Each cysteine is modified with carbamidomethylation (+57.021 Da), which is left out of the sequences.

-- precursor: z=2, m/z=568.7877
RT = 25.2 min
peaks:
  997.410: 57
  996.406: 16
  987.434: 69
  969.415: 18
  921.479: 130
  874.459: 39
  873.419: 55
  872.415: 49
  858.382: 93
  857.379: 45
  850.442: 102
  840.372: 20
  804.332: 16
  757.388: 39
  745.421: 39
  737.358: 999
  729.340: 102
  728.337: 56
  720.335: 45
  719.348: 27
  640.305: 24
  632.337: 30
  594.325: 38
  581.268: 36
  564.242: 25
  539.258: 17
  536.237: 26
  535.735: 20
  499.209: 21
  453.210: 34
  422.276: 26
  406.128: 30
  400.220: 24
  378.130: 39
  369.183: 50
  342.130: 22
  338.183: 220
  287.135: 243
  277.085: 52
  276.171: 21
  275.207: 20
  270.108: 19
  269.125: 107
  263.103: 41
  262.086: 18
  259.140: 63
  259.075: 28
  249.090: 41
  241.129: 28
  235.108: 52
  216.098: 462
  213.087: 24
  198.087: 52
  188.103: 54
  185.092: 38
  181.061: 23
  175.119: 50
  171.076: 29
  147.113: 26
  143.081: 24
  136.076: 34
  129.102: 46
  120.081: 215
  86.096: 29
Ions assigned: 175.119 -> y1, 539.258 -> y4, 640.305 -> y5, 737.358 -> y6, 369.183 -> y6 2+, 850.442 -> y7, 921.479 -> y8, 216.098 -> b2, 287.135 -> b3, 400.220 -> b4, 719.348 -> y6-H2O, 720.335 -> y6-NH3, 198.087 -> b2-H2O, 269.125 -> b3-H2O, 270.108 -> b3-NH3, 188.103 -> a2, 259.140 -> a3, 86.096 -> imm. L/I, 136.076 -> imm. Y
Top candidate: NTAIPTYNSR - 0.99
Molecular formula: C48H77N15O17; Precursor error: -1.2 ppm; Matched intensity: 56%; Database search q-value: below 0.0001; Neutral mass: 1135.561 Da; Stretches of unproven order: N1-T2, Y7-S9
Apparently also in the isolation window: FDDYGDFKK [z=2] - 147.113 -> y1, 263.103 -> b2, 275.207 -> y2, 378.130 -> b3, 422.276 -> y3, 594.325 -> y5, 757.388 -> y6, 872.415 -> y7

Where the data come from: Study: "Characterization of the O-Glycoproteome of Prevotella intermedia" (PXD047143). Material from Prevotella intermedia ATCC 25611 = DSM 20706 was analysed. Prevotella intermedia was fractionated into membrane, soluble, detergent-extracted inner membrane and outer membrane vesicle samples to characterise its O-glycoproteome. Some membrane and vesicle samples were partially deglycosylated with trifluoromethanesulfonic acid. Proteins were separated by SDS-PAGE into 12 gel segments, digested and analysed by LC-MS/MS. Sample details: strain: ATCC 25611. Protease for the digest: trypsin. MS/MS acquired on Orbitrap Fusion Lumos.